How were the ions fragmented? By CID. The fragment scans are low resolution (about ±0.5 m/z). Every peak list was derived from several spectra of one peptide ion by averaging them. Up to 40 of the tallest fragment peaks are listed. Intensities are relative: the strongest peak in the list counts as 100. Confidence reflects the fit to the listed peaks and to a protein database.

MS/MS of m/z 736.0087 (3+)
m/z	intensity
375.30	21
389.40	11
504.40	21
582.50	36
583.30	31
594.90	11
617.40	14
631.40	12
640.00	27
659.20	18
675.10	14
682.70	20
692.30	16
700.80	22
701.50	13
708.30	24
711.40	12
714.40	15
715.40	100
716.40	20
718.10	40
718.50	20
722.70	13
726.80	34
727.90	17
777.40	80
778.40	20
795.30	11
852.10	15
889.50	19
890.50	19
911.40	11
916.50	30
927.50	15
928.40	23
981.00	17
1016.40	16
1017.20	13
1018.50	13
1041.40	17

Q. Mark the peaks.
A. 375.30 -> y3 +EAR, 504.40 -> y4 +E, 617.40 -> y5 +L, 777.40 -> y6 +C[+57.0215], 389.40 -> y6²⁺, 1018.50 -> y8 +QI, 640.00 -> y10²⁺ +IM[+15.9949], 928.40 -> b8, 1041.40 -> b9 +I, 594.90 -> b10²⁺ +M[+15.9949], 659.20 -> b11²⁺ +Q, 715.40 -> b12²⁺ +I, 852.10 -> b14²⁺ +C[+57.0215]L, 916.50 -> b15²⁺ +E, 981.00 -> b16²⁺ +E, 1016.40 -> b17²⁺ +A, 711.40 -> b6-NH3, 911.40 -> b8-NH3, 778.40 -> y6 iso1

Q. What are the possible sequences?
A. IQENNEAEIM[+15.9949]QIC[+57.0215]LEEAR
Probability: 99%

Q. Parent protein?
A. Adenylate kinase isoenzyme 6 homolog (fap7, Q9UU88), residues 121 to 138.